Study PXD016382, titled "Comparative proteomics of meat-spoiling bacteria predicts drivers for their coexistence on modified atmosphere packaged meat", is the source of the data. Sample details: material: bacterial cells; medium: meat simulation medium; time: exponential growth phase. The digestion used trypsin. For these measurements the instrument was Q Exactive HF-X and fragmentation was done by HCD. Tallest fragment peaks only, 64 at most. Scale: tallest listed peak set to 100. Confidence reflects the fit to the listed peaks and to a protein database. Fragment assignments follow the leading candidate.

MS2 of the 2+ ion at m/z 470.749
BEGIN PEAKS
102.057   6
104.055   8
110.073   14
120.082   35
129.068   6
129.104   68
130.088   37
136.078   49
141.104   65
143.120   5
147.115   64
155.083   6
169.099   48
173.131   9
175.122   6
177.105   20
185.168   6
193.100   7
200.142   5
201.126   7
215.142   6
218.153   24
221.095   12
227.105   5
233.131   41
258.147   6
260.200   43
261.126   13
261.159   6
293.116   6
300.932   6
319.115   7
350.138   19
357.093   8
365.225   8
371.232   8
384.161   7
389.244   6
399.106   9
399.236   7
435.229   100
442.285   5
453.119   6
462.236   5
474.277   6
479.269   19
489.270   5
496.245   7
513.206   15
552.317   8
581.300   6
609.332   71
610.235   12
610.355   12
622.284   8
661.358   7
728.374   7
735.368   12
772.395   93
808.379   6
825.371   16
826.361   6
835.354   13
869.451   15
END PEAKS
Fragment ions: y7++ (435.229); y6+ (772.395); y5+ (609.332); y1-H2O+ (129.104); a2+ (141.104); y1+ (147.115); imm. Y (136.078); b2+ (169.099); y2+ (260.200); internal PY-CO (233.131); y1-NH3+ (130.088); internal GYE (350.138); y7+ (869.451); internal YGYE (513.206); internal PY (261.126); internal YG (221.095); y3-H2O+ (371.232); internal YGY (384.161); internal YG-CO (193.100); y3+ (389.244); imm. E (102.057); internal YE (293.116); precursor-NH3++ (462.236)
Top candidate: APYGYEIK (99%)
PTMs: none; Molecular formula: C45H65N9O13; Calculated mass: 939.4702 Da; Bonds covered: 6 of 7; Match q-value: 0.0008